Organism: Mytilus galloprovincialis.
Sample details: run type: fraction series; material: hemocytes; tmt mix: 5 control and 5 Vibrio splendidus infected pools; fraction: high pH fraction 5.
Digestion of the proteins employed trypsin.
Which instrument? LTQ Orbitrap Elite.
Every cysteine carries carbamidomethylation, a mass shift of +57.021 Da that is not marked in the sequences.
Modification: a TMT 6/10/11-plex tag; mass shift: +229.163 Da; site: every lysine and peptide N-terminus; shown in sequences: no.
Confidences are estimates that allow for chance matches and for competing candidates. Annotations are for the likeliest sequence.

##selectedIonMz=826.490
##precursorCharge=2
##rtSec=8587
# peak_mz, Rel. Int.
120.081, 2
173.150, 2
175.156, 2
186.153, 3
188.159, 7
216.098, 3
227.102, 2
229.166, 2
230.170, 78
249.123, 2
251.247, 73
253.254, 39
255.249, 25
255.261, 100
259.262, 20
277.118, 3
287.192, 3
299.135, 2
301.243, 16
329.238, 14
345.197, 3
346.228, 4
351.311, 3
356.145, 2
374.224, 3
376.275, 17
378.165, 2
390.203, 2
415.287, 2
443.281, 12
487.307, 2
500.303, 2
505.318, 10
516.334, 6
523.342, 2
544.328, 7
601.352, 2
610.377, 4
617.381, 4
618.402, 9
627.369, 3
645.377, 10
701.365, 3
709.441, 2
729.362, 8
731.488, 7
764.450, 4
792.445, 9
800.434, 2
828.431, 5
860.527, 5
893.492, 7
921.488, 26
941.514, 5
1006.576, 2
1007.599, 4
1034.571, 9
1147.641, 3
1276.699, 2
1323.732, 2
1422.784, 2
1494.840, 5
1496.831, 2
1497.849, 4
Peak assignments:
y1	376.275
y2	505.318
y3	618.402
y4	731.488
y5	860.527
y6	1007.599
y9	1323.732
b1	329.238
b2	443.281
b3	544.328
b4	645.377
b5	792.445
b6	921.488
b7	1034.571
b9	1276.699
y2-H2O	487.307
b4-H2O	627.369
a1	301.243
a2	415.287
a3	516.334
a4	617.381
a5	764.450
a6	893.492
a7	1006.576
internal TFE	378.165
internal FEL	390.203
imm. F	120.081
whole tag	230.170
First choice: VNTTFELLEK
Certainty: 0.99
PTMs: only the fixed ones
Theoretical neutral mass: 1650.9598 Da
Intensity explained: 44%
Cleavages seen: 9 of 9
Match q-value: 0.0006
Protein match: Uncharacterized protein (MGAL_10B051171, A0A8B6FB57)
Residues: 219-228
Order taken from the database: none